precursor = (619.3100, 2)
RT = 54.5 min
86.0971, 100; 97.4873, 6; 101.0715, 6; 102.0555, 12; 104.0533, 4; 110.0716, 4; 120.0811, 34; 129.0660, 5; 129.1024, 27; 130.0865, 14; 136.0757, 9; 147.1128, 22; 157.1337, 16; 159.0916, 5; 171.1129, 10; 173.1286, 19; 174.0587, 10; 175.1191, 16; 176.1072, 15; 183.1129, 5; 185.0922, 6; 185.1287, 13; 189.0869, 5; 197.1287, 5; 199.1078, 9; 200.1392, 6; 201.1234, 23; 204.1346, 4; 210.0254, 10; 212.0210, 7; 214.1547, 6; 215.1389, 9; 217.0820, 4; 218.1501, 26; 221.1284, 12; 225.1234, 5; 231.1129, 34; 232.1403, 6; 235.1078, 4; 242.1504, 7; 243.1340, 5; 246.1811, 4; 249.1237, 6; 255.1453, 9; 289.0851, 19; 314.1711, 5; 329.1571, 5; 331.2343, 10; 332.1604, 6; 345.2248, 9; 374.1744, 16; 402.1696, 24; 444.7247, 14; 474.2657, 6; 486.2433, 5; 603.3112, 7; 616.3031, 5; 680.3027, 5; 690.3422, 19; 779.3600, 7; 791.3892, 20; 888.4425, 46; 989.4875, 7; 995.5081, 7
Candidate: FTTPTSEEIGR (0.99)
Molecular formula: C53H84N14O20
Monoisotopic mass: 1236.5986 Da
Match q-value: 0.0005
Neutral mass: 1236.605 Da
Order taken from the database: F1-T2
Annotated peaks:
86.0971, 100 <immonium L/I>; 97.4873, 6 <?>; 101.0715, 6 <?>; 102.0555, 12 <immonium E>; 104.0533, 4 <?>; 110.0716, 4 <?>; 120.0811, 34 <immonium F>; 129.0660, 5 <?>; 129.1024, 27 <?>; 130.0865, 14 <?>; 136.0757, 9 <?>; 147.1128, 22 <?>; 157.1337, 16 <?>; 159.0916, 5 <?>; 171.1129, 10 <internal IG>; 173.1286, 19 <?>; 174.0587, 10 <?>; 175.1191, 16 <y1>; 176.1072, 15 <?>; 183.1129, 5 <?>; 185.0922, 6 <?>; 185.1287, 13 <?>; 189.0869, 5 <internal TS>; 197.1287, 5 <?>; 199.1078, 9 <internal TP>; 200.1392, 6 <?>; 201.1234, 23 <?>; 204.1346, 4 <?>; 210.0254, 10 <?>; 212.0210, 7 <?>; 214.1547, 6 <?>; 215.1389, 9 <internal EI-CO>; 217.0820, 4 <internal SE>; 218.1501, 26 <?>; 221.1284, 12 <a2>; 225.1234, 5 <internal EI-H2O>; 231.1129, 34 <b2-H2O>; 232.1403, 6 <y2>; 235.1078, 4 <?>; 242.1504, 7 <?>; 243.1340, 5 <internal EI>; 246.1811, 4 <?>; 249.1237, 6 <b2>; 255.1453, 9 <?>; 289.0851, 19 <?>; 314.1711, 5 <?>; 329.1571, 5 <?>; 331.2343, 10 <?>; 332.1604, 6 <b3-H2O>; 345.2248, 9 <y3>; 374.1744, 16 <?>; 402.1696, 24 <?>; 444.7247, 14 <y8(2+)>; 474.2657, 6 <y4>; 486.2433, 5 <y9-H2O(2+)>; 603.3112, 7 <y5>; 616.3031, 5 <?>; 680.3027, 5 <?>; 690.3422, 19 <y6>; 779.3600, 7 <?>; 791.3892, 20 <y7>; 888.4425, 46 <y8>; 989.4875, 7 <y9>; 995.5081, 7 <?>

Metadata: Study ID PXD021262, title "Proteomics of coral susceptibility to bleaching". Sample details: organism: Montipora capitata; material: coral tissue and skeletal matrix. The protease used was trypsin. Note that the data were acquired on Q Exactive with HCD fragmentation.